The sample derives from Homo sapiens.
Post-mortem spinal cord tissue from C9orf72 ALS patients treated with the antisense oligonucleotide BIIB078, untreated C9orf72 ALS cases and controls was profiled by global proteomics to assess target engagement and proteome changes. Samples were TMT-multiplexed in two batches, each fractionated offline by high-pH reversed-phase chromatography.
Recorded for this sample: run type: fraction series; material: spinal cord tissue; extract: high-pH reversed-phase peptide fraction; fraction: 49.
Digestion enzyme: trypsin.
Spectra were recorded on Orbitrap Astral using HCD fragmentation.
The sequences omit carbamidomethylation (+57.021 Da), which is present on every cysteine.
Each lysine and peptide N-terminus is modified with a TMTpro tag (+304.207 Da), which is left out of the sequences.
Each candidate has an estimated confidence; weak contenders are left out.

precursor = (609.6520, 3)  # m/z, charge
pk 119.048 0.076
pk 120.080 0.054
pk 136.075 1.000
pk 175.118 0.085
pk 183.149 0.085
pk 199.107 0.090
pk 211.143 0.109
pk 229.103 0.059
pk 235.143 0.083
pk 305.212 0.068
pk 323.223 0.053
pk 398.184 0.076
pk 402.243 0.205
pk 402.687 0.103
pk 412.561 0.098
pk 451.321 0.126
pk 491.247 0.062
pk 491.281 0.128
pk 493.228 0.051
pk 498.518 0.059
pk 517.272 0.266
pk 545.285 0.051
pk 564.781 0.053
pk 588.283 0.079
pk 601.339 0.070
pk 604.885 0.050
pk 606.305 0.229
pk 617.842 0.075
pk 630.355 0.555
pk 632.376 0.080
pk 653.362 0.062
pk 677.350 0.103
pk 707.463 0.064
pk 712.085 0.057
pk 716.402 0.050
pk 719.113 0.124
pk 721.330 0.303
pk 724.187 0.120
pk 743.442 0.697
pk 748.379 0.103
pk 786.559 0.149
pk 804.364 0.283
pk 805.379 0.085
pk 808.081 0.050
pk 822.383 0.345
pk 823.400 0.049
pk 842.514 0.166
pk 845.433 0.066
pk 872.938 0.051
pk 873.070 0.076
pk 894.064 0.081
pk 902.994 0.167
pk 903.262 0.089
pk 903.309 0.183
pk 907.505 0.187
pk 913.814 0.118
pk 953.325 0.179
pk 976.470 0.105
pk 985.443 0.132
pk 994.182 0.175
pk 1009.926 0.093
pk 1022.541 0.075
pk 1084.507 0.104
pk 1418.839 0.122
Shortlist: {"ADDDTYVILDNLR": "99%"}
Calculated mass: 1825.9382 Da
Precursor mass error: -2.2 ppm
Bond coverage: 10 of 12
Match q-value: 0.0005
Taxon: Homo sapiens
Observed mass: 1825.934 Da
Order taken from the database: A1-D2, N11-L12
Fragment annotation:
136.075,Y immonium
175.118,y1
305.212,cleaved tag
402.243,y3
491.281,b2
517.272,y4
606.305,b3
630.355,y5
721.330,b4
743.442,y6
804.364,b5-H2O
822.383,b5
842.514,y7
985.443,b6
1084.507,b7
Probable second peptide in the scan: QEDAPMIEPLVPEETK/4 at m/z 609.33, with y1 451.321, b4 748.379, b5 845.433, y5 907.505, b6 976.470